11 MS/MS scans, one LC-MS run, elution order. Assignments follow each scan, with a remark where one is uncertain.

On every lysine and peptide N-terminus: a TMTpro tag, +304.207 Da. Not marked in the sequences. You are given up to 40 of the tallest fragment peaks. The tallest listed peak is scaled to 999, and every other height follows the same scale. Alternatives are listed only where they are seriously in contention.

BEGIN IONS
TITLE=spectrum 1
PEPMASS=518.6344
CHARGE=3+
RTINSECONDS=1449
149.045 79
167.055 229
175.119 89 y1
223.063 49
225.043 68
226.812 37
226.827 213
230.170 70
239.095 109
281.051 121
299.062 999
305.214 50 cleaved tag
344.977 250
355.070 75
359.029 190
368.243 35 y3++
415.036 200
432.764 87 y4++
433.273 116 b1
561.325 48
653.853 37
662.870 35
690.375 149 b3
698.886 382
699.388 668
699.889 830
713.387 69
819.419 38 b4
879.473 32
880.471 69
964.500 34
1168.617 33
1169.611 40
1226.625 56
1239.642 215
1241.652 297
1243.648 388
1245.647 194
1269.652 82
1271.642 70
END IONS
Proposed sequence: QQEEQKR
Certainty: 85%
Not ruled out: none
Molecular formula: C53[13C]14H114N16[15N]4O21
Mass error: -0.3 ppm
Bonds covered: 4 of 6
Species: Bdellovibrio bacteriovorus

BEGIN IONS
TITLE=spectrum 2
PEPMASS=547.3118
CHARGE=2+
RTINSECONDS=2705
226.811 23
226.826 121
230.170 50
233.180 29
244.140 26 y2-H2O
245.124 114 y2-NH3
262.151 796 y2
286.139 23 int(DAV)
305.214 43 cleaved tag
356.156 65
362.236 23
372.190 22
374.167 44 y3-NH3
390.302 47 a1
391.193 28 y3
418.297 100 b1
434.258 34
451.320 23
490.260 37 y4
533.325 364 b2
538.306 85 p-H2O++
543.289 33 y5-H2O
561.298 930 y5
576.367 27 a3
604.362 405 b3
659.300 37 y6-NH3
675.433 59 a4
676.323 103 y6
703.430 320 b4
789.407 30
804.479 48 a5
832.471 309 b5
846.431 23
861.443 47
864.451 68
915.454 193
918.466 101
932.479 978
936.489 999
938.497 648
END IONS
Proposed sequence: LDAVESR
Certainty: 85%
Not ruled out: none
Molecular formula: C40[13C]7H81N11[15N]2O16
Mass error: -0.9 ppm
Bonds covered: 5 of 6
Species: Bdellovibrio bacteriovorus

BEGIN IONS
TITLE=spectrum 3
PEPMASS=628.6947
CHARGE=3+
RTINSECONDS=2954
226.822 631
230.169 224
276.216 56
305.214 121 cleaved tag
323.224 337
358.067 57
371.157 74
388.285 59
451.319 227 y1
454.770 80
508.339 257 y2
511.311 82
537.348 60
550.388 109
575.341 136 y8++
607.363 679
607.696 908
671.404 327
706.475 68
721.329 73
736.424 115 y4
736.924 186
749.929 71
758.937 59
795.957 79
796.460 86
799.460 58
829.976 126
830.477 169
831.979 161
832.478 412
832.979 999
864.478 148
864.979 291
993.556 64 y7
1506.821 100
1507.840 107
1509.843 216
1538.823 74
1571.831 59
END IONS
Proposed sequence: LDAMRGISMPGK
Certainty: 65%
Not ruled out: none

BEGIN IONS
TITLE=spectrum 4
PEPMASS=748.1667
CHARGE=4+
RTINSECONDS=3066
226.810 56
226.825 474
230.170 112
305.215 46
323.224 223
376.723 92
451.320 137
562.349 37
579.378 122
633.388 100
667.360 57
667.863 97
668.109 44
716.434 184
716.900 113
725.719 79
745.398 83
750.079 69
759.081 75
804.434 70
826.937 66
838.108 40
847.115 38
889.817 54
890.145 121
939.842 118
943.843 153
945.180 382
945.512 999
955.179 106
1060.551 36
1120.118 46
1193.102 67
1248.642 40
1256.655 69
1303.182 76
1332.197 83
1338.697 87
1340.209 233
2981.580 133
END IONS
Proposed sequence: unknown

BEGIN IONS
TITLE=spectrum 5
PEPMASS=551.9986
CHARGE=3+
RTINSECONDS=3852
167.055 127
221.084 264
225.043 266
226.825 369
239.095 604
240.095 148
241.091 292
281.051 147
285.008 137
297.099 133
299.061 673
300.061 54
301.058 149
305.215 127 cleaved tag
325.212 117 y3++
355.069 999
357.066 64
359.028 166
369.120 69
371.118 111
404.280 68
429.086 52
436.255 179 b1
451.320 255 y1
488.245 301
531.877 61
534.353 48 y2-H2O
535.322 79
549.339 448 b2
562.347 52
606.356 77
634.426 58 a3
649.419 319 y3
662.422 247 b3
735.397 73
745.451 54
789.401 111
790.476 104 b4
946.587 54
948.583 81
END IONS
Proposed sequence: MLLQNTPTK
Certainty: 80%
Not ruled out: none

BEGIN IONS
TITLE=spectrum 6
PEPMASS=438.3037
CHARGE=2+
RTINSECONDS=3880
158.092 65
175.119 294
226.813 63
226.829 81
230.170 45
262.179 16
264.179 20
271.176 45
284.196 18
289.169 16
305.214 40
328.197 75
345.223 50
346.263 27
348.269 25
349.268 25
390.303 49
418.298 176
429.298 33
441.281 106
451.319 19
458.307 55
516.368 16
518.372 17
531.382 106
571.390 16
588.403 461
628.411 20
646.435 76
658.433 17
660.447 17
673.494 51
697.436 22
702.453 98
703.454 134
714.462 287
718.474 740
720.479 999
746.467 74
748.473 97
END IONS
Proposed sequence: unassigned

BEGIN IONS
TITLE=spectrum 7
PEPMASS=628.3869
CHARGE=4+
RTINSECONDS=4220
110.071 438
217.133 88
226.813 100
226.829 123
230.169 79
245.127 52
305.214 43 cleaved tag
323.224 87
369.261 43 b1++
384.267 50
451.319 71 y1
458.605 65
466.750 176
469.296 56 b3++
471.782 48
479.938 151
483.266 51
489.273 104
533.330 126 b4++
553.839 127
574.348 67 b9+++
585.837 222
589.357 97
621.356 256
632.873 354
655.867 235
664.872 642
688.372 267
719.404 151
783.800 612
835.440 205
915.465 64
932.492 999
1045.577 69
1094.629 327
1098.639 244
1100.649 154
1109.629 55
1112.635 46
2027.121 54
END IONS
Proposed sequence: KAEQWLLSRPEIK
Certainty: 70%
Not ruled out: none

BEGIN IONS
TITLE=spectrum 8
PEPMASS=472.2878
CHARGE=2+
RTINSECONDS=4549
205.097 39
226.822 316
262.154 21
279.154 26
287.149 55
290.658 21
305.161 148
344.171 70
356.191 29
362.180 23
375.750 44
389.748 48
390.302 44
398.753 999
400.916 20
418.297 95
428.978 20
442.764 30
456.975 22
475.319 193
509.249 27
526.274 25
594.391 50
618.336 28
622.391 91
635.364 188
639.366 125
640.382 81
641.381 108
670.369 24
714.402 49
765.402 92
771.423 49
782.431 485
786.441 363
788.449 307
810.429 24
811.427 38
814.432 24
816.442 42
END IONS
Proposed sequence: no reliable match

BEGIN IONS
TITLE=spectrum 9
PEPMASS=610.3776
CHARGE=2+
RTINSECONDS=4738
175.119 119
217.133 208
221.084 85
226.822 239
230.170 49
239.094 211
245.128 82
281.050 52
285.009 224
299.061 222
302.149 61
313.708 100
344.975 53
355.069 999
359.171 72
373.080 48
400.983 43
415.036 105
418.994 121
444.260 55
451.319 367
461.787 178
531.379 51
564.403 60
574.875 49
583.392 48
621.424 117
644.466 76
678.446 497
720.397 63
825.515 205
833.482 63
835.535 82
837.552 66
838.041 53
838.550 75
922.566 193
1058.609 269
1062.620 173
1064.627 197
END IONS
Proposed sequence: no peptide assigned

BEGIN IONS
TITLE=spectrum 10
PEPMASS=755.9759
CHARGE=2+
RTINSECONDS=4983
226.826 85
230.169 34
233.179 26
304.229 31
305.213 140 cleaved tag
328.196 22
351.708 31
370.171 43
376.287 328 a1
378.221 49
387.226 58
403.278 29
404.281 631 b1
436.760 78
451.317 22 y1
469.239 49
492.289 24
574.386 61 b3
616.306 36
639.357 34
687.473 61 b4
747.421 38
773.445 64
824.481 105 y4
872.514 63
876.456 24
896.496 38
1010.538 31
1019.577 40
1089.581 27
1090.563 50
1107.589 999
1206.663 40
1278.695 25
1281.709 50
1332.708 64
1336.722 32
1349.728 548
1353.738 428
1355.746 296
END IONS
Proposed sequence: VGLIPFEK
Certainty: 30%
Not ruled out: none
Likely also present: VPNSAVFFLGR (2+), giving y4 492.289, y5 639.357, b5 773.445, b6 872.514, y8 896.496, y9 1010.538, b7 1019.577, y10 1107.589

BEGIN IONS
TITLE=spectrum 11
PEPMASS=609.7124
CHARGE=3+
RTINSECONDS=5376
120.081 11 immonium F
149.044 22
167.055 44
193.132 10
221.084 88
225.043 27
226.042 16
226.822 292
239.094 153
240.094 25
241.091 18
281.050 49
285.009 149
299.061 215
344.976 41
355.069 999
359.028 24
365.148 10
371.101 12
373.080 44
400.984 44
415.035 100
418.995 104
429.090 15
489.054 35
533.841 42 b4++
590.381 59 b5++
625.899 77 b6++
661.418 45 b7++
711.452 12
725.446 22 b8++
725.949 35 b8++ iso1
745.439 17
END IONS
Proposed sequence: SKLELAAQVLF
Certainty: 85%
Not ruled out: none
Molecular formula: C73[13C]14H145N15[15N]4O22
Mass error: -0.5 ppm
Bonds covered: 5 of 10
Species: Bdellovibrio bacteriovorus

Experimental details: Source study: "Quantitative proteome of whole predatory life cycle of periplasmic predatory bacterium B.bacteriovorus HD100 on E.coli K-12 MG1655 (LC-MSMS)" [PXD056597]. Taxonomy: Bdellovibrio bacteriovorus HD100. The sample: strain: HD100 and K-12 MG1655; material: cell pellet; genotype: wild type; medium: Ca/HEPES buffer. For digestion, trypsin was used. Spectrometer: Orbitrap Fusion Lumos.